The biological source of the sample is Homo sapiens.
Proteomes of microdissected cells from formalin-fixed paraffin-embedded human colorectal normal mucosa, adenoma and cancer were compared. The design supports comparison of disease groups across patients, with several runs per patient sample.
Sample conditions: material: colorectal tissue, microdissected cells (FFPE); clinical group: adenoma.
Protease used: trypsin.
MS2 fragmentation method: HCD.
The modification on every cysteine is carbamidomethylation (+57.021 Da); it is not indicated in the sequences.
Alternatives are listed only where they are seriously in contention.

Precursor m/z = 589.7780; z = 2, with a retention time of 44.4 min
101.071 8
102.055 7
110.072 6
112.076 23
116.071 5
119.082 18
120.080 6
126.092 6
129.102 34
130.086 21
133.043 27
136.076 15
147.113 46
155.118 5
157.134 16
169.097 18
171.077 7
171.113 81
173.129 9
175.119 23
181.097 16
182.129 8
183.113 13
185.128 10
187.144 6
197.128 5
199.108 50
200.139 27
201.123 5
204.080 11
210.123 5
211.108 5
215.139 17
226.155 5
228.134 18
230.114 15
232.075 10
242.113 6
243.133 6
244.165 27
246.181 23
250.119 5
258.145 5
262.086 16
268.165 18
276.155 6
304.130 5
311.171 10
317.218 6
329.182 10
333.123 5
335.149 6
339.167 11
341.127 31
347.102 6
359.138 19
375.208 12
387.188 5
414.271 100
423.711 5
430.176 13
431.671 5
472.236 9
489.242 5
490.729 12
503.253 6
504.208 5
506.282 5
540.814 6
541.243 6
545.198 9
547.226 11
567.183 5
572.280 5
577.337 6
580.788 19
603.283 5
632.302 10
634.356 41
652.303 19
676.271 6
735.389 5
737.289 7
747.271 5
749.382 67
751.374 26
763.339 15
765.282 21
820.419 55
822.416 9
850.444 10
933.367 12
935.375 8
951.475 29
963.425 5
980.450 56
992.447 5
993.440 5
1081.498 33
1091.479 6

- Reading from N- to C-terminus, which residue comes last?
  K, that is, lysine.

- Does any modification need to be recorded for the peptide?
  Yes, the following: deamidation on N5.

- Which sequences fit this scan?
  PTCAN(deam)GYPAVK
Estimated probability: 0.99
Other candidates: nothing close

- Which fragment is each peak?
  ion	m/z
y1	147.113
y2	246.181
y3	317.218
y4	414.271
y5	577.337
y6	634.356
y7	749.382
y8	820.419
y9	980.450
y9²⁺	490.729
y10	1081.498
b2	199.108
b3	359.138
b4	430.176
b5	545.198
b7	765.282
y1-H2O	129.102
y1-NH3	130.086
y9-NH3	963.425
b2-H2O	181.097
b3-H2O	341.127
b7-H2O	747.271
a2	171.113
a7	737.289
internal-PA	169.097
internal-CA-CO	204.080
internal-CA	232.075
internal-TC	262.086
internal-PAV	268.165
internal-TCA	333.123
internal-CAN(deam)	347.102
immonium C(cam)	133.043
immonium Y	136.076

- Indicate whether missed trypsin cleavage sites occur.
  No missed cleavages.

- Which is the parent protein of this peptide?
  Mucin-5AC (MUC5AC, P98088), residues 4894 to 4904.

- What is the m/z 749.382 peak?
  m/z 749.382 represents y7, namely the last 7 residues (NGYPAVK), charge 1+.